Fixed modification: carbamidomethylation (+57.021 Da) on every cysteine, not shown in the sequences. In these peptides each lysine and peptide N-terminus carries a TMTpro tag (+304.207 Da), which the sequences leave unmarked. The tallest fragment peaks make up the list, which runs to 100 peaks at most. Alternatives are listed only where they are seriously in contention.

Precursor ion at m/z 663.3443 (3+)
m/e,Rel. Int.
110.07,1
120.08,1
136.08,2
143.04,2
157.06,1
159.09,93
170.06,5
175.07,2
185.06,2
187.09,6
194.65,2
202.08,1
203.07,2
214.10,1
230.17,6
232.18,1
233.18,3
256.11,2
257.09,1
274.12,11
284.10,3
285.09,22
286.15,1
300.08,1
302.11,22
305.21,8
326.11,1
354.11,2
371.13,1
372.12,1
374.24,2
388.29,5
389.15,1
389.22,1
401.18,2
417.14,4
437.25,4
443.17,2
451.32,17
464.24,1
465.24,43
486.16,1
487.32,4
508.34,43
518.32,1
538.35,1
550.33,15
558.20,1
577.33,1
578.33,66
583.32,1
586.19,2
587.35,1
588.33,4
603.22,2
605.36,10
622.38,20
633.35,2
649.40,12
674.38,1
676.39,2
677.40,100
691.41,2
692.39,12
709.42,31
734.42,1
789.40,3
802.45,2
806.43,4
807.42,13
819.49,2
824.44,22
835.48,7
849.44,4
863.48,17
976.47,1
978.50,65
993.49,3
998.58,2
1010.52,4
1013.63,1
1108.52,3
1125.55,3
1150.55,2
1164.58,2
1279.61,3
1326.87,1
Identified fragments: immonium W 159.09, DS-28 internal 175.07, DS-18 internal 185.06, SN internal 202.08, DS internal 203.07, WD-28 internal 274.12, VW internal 286.15, WD internal 302.11, whole tag 305.21, WDS-18 internal 371.13, WDS internal 389.15, VWD internal 401.18, DWD internal 417.14, a1 437.25, y1 451.32, b1 465.24, y2 508.34, a2 550.33, b2 578.33, WDWD internal 603.22, y3-17 605.36, y3 622.38, a3 649.40, b3 677.40, y4-18 691.41, y4-17 692.39, y4 709.42, y5-18 806.43, y5-17 807.42, y5 824.44, a4 835.48, b4 863.48, b5 978.50, y6-17 993.49, y6 1010.52, y7-17 1108.52, y7 1125.55, b6 1164.58, b7 1279.61
Suggested sequence: CIVWDWDSNGK
Estimated confidence: almost certain, 99%
Runners-up: n/a
Theoretical neutral mass: 1987.0119 Da
Error: -0.4 ppm
Intensity explained: 85%
Bonds covered: 10 of 10
Protein match: Copine 4 (Cpne4, A0ABK0LVU1)
Location: 246-256
Observed mass: 1987.011 Da
Order not fixed by the main ion series: none

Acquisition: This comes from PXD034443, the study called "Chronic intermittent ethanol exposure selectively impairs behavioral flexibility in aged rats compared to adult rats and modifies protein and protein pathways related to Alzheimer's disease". Species: Rattus norvegicus. Protein cleavage by trypsin. Mass spectrometer used: Q Exactive HF.